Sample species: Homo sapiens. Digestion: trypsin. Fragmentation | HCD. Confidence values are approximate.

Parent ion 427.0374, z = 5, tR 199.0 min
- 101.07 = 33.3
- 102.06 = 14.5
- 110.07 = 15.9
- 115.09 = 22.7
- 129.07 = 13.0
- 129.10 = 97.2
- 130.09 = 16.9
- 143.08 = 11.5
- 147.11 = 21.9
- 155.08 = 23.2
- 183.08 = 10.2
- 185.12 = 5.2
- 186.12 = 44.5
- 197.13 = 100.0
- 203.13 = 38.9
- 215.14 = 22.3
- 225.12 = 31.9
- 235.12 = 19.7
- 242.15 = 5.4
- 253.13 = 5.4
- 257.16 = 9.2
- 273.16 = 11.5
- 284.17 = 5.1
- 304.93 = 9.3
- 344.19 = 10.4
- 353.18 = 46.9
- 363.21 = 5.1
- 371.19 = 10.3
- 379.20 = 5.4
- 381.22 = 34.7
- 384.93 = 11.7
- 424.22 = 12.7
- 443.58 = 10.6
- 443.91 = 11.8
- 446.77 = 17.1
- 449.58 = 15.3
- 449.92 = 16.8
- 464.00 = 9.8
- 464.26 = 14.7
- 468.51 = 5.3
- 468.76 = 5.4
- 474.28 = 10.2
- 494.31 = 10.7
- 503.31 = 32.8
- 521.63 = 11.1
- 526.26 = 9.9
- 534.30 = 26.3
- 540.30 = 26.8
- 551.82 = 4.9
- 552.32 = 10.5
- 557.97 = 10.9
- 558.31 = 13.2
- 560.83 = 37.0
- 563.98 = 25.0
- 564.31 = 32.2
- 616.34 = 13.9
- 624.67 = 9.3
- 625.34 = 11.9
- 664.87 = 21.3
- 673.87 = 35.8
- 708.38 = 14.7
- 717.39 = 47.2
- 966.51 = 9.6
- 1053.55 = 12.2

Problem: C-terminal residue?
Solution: Lysine, symbol K.

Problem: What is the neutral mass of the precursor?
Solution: It comes to 2130.151 Da, via (m/z − 1.00728) × 5.

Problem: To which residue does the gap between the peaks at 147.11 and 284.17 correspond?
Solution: A difference of 137.06 is observed; it matches histidine (H), residue mass 137.06.

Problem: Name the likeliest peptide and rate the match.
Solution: ELQAAGKSPEDLERLLPHK
How sure: 99%

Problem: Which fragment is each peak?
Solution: y1 at 147.11 | y2 at 284.17 | y3 at 381.22 | y4 at 494.31 | y7^2 at 446.77 | y8^2 at 503.31 | y9^2 at 560.83 | y10^2 at 625.34 | y11^2 at 673.87 | y11^3 at 449.58 | y12^2 at 717.39 | y14^3 at 540.30 | y15^3 at 563.98 | b3 at 371.19 | y1-18 at 129.10 | y1-17 at 130.09 | y3-18 at 363.21 | y9-18^2 at 551.82 | y10-18^2 at 616.34 | y11-18^2 at 664.87 | y12-18^2 at 708.38 | b2-18 at 225.12 | b3-18 at 353.18 | b4-18 at 424.22 | a1 at 102.06 | a2 at 215.14 | AA-28 internal at 115.09 | AG internal at 129.07 | AA internal at 143.08 | GK internal at 186.12 | PH internal at 235.12 | LQ internal at 242.15 | AGK internal at 257.16 | GKS internal at 273.16 | AGKS internal at 344.19 | imm Q at 101.07 | imm H at 110.07 | y11^3 13C at 449.92 | y15^3 13C at 564.31

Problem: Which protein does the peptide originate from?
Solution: Glucose-6-phosphate isomerase (GPI, P06744), residues 448 to 466.